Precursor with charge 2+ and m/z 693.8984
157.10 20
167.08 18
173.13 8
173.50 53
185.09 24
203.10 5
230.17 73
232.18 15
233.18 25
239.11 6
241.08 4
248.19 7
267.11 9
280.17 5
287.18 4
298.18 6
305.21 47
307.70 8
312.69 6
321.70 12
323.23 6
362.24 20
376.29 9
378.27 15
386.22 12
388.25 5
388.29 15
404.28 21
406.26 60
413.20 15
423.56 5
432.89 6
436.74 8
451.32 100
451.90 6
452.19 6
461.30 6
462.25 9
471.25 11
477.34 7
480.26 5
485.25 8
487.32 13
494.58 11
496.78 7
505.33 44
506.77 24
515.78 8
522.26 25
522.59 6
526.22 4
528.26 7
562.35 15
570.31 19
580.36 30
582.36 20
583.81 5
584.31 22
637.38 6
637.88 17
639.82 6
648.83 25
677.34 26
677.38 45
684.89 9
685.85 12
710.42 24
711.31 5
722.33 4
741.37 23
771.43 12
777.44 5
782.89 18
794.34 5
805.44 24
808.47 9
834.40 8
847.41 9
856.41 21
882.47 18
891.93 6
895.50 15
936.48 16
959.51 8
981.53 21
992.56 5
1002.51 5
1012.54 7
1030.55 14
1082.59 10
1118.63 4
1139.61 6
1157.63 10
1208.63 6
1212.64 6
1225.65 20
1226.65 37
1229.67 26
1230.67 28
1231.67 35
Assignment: (tmtpro)-TVGDQMK(tmtpro), almost certain, 99%
Mods: a TMTpro tag on the N-terminus and a TMTpro tag on K7
Formula: C47[13C]14H105N11[15N]4O18S
Theoretical neutral mass: 1385.7834 Da
Matched intensity: 30%
Bonds covered: 6 of 6
Observed mass: 1385.782 Da
Marked peaks: y1 +K(tmtpro) at 451.32; y2 +M at 582.36; y3 +Q at 710.42; y5 +GD at 882.47; y6 +V at 981.53; b1 +(tmtpro)-T at 406.26; b2 +V at 505.33; b3 +G at 562.35; b4 +D at 677.38; b5 +Q at 805.44; b6 +M at 936.48; b2-18 at 487.32; a1 at 378.27; a2 at 477.34; a5 at 777.44; parent-18(2+) at 684.89; whole tag at 305.21

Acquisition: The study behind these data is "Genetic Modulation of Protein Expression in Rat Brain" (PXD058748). Sample: Rattus norvegicus. Sample details: material: whole brain. Digestion protease: trypsin. Note that the data were acquired on Orbitrap Fusion with HCD fragmentation.